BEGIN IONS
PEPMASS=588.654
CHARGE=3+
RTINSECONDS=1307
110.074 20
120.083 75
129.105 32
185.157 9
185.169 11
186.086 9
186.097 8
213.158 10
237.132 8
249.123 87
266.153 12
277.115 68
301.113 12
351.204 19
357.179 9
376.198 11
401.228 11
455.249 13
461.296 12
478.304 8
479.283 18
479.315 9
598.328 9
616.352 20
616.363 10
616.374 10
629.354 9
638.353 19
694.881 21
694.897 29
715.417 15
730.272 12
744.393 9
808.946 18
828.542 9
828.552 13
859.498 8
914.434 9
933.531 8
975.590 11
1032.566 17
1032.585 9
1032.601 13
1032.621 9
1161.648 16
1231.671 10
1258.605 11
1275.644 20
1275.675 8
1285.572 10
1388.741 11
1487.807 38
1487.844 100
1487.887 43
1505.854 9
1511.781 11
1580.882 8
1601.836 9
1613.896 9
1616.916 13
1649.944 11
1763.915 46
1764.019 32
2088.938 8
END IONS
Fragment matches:
351.20  y3
616.35  y5
715.42  y6
975.59  y8
1032.60  y9
1161.65  y10
1275.68  y11
638.35  y11^2
1388.74  y12
694.88  y12^2
1487.84  y13
808.95  y14^2
277.12  b2
249.12  a2
213.16  int VL
301.11  int NEG
357.18  int LNE
110.07  imm(H)
120.08  imm(F)
Plausible peptides:
#1 FEVLNEGFLVHKGFK (0.99)
Molecular formula: C85H126N20O21; Calculated monoisotopic mass: 1762.9406 Da; Backbone bonds with an ion: 10 of 14; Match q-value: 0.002; Protein: Beta-1,4-glucuronyltransferase 1 (B4GAT1, O43505); Taxon: Homo sapiens; Observed mass: 1762.940 Da

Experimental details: The biological material was derived from Homo sapiens. The sample: run type: fraction series; strain: IHW09013; material: HLA-homozygous B lymphoblastoid cells; medium: RPMI with 15% fetal bovine serum and sodium pyruvate; extract: HLA-DQ-bound peptides (SPVL3 antibody affinity eluate); fraction: RP-HPLC fraction 23. No enzymatic digestion preceded the measurement of these peptides. The instrument used was TripleTOF 5600.